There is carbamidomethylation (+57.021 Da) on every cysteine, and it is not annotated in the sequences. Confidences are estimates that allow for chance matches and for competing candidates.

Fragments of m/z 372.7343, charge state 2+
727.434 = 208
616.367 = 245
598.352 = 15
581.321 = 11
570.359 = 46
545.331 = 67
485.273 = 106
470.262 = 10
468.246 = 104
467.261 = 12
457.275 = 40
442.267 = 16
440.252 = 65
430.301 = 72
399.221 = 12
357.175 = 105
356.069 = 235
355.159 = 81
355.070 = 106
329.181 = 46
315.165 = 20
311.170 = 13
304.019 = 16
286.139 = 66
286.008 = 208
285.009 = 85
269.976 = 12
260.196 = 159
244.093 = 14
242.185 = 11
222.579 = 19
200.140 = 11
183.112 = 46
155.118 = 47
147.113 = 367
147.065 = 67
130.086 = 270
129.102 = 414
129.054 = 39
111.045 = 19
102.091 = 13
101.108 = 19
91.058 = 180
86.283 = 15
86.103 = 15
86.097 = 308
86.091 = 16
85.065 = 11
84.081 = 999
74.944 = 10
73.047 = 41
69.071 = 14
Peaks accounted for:
147.113 → y1 +K
260.196 → y2 +I
430.301 → y4 +GI
545.331 → y5 +D
616.367 → y6 +A
200.140 → b2 +KA
315.165 → b3 +D
485.273 → b5 +GI
598.352 → b6 +I
129.102 → y1-H2O
130.086 → y1-NH3
242.185 → y2-H2O
183.112 → b2-NH3
355.159 → b4-NH3
467.261 → b5-H2O
468.246 → b5-NH3
581.321 → b6-NH3
101.108 → a1
457.275 → a5
570.359 → a6
244.093 → internal ADG
286.139 → internal DGI
357.175 → internal ADGI
399.221 → internal DGII
84.081 → imm K-NH3
86.097 → imm L/I
Ranked matches:
  KADGIIK | 0.99
Modifications: none
Theoretical neutral mass: 743.4541 Da
Precursor error: -0.1 ppm
Share of listed intensity explained: 70%
Measured neutral mass: 743.454 Da
Stretches of unproven order: G4-I5

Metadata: The sample is from Verticillium dahliae JR2. Conditions of this sample: strain: JR2; material: mycelium; medium: simulated xylem medium; time: 2 days; extract: GFP pull-down eluate. Protease for the digest: trypsin. The instrument was Q Exactive HF. Fragment peaks have been charge-reduced to 1+ wherever their charge could be determined.